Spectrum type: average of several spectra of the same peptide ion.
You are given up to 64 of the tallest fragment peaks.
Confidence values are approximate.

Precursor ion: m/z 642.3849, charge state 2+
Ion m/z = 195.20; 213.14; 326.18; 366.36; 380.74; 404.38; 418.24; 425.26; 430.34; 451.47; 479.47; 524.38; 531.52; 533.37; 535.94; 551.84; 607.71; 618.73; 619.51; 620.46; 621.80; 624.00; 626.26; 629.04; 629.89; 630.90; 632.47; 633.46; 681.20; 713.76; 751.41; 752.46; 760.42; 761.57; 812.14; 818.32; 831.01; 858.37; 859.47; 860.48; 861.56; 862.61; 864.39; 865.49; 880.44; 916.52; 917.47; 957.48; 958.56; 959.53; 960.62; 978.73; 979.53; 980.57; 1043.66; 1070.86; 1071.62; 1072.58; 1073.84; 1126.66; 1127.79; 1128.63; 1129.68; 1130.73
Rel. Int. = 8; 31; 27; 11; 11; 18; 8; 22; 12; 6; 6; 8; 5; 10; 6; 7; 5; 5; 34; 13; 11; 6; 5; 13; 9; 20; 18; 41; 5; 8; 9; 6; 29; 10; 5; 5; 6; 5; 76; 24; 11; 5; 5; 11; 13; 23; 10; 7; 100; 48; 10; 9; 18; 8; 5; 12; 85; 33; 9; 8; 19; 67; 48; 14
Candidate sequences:
* (+304.21)-VENIVVIGH, very strong, 99%
Modifications: an iTRAQ 8-plex tag on the N-terminus
Molecular formula: C51[13C]7H98N15[15N]O16
Calculated mass: 1282.7552 Da
Intensity explained: 66%
Bond coverage: 7 of 8
Fragment matches: 195.20 = y2-18, 213.14 = y2, 326.18 = y3, 404.38 = b1, 425.26 = y4, 524.38 = y5, 533.37 = b2, 619.51 = a3, 633.46 = precursor-18^2+, 751.41 = y7, 752.46 = y7 isotope, 760.42 = b4, 761.57 = b4 isotope, 859.47 = b5, 860.48 = b5 isotope, 880.44 = y8, 958.56 = b6, 959.53 = b6 isotope, 1043.66 = a7, 1071.62 = b7, 1072.58 = b7 isotope, 1128.63 = b8, 1129.68 = b8 isotope

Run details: Species: Arabidopsis thaliana. The technique used to fragment the peptides was CID. The fragment scans are low resolution (about ±0.5 m/z).